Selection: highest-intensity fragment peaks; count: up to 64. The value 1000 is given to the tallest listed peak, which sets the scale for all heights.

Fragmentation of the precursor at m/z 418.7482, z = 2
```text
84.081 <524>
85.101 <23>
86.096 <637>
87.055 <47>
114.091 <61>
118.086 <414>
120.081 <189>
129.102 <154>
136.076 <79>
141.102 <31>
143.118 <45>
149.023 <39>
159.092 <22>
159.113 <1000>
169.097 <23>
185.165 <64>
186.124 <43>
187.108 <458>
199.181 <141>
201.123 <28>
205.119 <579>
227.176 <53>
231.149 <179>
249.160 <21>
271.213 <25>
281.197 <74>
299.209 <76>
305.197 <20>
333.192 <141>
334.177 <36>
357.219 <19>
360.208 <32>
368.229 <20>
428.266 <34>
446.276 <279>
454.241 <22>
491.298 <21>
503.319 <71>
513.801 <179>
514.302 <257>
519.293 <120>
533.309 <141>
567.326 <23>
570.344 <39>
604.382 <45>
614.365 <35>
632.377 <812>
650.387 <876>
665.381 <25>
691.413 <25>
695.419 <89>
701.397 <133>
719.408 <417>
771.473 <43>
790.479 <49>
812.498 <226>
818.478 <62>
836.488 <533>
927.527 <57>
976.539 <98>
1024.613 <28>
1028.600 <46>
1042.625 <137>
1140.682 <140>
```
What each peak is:
y1 +V	118.086
y2 +S	205.119
y5 +KGI	503.319
y6 +F	650.387
b2 +SV	187.108
b3 +F	334.177
b5 +KG	519.293
b6 +I	632.377
b7 +S	719.408
b7(2+)	360.208
b2-H2O	169.097
b6-H2O	614.365
b7-H2O	701.397
a2	159.113
a5	491.298
a6	604.382
a7	691.413
parent	836.488
int. KG	186.124
int. IS	201.123
int. KGI	299.209
int. FKG	333.192
int. FKGI	446.276
Imm-K-NH3	84.081
Imm-L/I	86.096
Imm-F	120.081
Sequences that fit: {"SVFKGISV": "98%"}
Mass error: +1.8 ppm; Share of listed intensity explained: 73%; Cleavages seen: 5 of 7; Organism: Homo sapiens; Precursor neutral mass: 835.482 Da; Order not shown by the fragments: S1-V2, K4-G5

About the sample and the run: The sample material stems from Homo sapiens. Conditions of this sample: run type: fraction series; strain: SK-N-MC expressing HLA-A*02:01; material: cells; health: Ewing sarcoma; treatment: untreated; extract: HLA class I peptides (bb7.2 immunoprecipitation); fraction: 3. Proteolytic digestion was not part of the sample preparation. Acquisition was done on Orbitrap Fusion.